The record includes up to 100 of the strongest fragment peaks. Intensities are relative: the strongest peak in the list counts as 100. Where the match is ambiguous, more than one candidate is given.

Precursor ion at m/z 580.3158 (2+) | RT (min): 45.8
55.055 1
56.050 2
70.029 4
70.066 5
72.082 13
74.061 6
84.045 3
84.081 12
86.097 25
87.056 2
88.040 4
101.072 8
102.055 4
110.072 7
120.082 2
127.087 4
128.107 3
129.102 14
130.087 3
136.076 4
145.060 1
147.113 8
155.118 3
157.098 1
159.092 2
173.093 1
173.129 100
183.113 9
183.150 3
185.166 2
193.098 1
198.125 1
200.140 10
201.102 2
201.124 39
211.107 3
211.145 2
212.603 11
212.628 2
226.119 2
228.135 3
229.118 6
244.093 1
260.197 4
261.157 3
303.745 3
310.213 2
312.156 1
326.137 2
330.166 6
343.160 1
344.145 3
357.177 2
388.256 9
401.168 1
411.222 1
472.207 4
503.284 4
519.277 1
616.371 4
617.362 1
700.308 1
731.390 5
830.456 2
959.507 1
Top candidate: TVEVDLDGAIK
Match probability: 99%
Mods: none | Elemental formula: C50H86N12O19 | Calculated mass: 1158.6132 Da | Explained intensity: 74% | Cleavages seen: 8 of 10 | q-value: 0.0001 | Precursor neutral mass: 1158.617 Da | Order not fixed by the main ion series: T1-V2, G8-A9
What each peak is: 147.113: y1, 260.197: y2, 388.256: y4, 503.284: y5, 616.371: y6, 731.390: y7, 830.456: y8, 959.507: y9, 201.124: b2, 330.166: b3, 129.102: y1-H2O, 130.087: y1-NH3, 183.113: b2-H2O, 312.156: b3-H2O, 411.222: b4-H2O, 74.061: a1, 173.129: a2, 211.107: internal VE-H2O, 229.118: internal VE, 244.093: internal DGA, 326.137: internal EVD-H2O, 344.145: internal EVD, 357.177: internal LDGA, 401.168: internal DLDG, 72.082: Imm-V, 84.045: Imm-E-H2O, 84.081: Imm-K-NH3, 86.097: Imm-L/I, 88.040: Imm-D, 102.055: Imm-E

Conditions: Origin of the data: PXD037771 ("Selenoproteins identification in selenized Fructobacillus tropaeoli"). Sample species: Fructobacillus tropaeoli. Recorded for this sample: strain: CRL 2034; material: cell-free extract; medium: MRSf; time: 24 h growth; extract: size-exclusion chromatography selenium peak fraction, trypsin digest. The proteins had been digested by trypsin. Recorded with HCD fragmentation (instrument: Q Exactive HF).